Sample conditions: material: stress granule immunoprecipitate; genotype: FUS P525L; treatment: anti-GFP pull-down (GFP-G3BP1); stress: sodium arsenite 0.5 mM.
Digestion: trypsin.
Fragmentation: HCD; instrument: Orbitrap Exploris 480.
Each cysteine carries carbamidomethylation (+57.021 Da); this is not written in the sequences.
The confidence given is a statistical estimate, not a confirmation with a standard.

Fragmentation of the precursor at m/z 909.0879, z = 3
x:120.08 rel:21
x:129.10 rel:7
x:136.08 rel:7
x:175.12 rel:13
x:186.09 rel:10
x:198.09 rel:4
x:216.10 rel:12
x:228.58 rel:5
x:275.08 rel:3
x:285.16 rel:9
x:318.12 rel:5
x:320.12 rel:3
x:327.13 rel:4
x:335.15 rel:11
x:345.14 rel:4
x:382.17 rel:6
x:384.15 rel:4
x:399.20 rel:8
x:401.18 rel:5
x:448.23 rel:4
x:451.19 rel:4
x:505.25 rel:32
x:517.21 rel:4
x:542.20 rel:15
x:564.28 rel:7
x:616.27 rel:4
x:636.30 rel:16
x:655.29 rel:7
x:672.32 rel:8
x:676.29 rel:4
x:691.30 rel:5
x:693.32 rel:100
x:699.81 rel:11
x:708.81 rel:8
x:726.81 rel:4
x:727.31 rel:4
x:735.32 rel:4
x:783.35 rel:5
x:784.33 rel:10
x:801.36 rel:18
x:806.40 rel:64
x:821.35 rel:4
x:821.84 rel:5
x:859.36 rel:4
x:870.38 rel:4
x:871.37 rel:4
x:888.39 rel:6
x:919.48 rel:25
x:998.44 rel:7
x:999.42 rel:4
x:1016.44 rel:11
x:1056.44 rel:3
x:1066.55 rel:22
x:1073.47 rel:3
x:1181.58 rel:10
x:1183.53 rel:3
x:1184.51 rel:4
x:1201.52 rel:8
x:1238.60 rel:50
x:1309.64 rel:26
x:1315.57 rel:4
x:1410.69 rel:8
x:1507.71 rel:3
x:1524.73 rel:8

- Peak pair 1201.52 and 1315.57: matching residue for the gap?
  The observed gap, 114.05, agrees with the residue mass of asparagine (N), 114.04.

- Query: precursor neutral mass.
  Neutral mass: 2724.242 Da; formula: (m/z − 1.00728) × 3.

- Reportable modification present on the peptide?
  The answer is no.

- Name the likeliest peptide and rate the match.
  QGVNCLESQGQNTAGDFLLGMGICR
Confidence: 99%

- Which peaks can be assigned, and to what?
  y6	693.32
y7	806.40
y11	1238.60
y4	505.25
y12	1309.64
y8	919.48
y9	1066.55
Imm-F	120.08
b7	801.36
y5	636.30
b5-NH3	542.20
y1	175.12
int. SQ	216.10
b9	1016.44
y2	335.15
b2	186.09
y10	1181.58
b7-NH3	784.33
b3	285.16
b4	399.20
b6	672.32
y14	1524.73
y13	1410.69
b11	1201.52
b6-NH3	655.29
b9-H2O	998.44
b4-NH3	382.17
b8	888.39
int. SQGQ	401.18
y2-NH3	318.12
b7-H2O	783.35
int. ESQ	345.14
int. SQ-H2O	198.09
b9-NH3	999.42
b8-H2O	870.38
b11-NH3	1184.51
b12	1315.57
b8-NH3	871.37
int. NCLE	517.21
y3	448.23
y6-NH3	676.29
int. ESQ-H2O	327.13
y14-NH3	1507.71
b10-NH3	1056.44
int. GDF	320.12
int. NC	275.08
b10	1073.47

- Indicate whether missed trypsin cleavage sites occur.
  No missed cleavages.